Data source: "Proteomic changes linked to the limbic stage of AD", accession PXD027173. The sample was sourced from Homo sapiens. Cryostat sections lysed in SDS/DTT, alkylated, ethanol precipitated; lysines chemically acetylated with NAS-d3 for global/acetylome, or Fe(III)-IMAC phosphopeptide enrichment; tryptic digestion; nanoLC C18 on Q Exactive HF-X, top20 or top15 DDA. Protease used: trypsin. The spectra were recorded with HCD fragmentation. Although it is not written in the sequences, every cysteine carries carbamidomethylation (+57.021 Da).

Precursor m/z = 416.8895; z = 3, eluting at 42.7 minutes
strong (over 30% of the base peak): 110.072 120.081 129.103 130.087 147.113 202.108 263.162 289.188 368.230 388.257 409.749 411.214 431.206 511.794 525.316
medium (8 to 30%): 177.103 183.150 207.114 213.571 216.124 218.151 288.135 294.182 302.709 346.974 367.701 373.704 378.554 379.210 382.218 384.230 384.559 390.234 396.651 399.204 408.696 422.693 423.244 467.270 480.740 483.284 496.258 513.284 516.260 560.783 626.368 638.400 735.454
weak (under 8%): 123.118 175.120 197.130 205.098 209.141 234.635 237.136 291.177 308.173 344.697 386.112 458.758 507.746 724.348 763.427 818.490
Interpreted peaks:
  147.11 y1
  218.15 y2
  289.19 y3
  388.26 y4
  525.32 y5
  263.16 y5++
  638.40 y6
  735.45 y7
  368.23 y7++
  560.78 y10++
  724.35 b6
  431.21 b7++
  480.74 b8++
  516.26 b9++
  129.10 y1-H2O
  130.09 y1-NH3
  818.49 y8-H3PO4
  409.75 y8-H3PO4++
  483.28 y9-H3PO4++
  511.79 y10-H3PO4++
  513.28 b5-H3PO4
  626.37 b6-H3PO4
  763.43 b7-H3PO4
  382.22 b7-H3PO4++
  422.69 b7-NH3++
  467.27 b9-H3PO4++
  507.75 b9-NH3++
  384.23 p-H3PO4+++
  411.21 p-NH3+++
  177.10 internal GF-CO
  205.10 internal GF
  209.14 internal HV-CO
  237.14 internal HV
  308.17 internal HVA
  379.21 internal HVAA
  386.11 internal GFT(ph)
  110.07 immonium H
  120.08 immonium F
Proposed peptide: KGFT(ph)PLHVAAK - confident, 99%
PTMs: phosphorylation on T4
Molecular formula: C55H90N15O16P
Calculated mass: 1247.6428 Da
Precursor error: +3.1 ppm
Share of listed intensity explained: 73%
Neutral mass: 1247.647 Da
Stretches of unproven order: G2-T4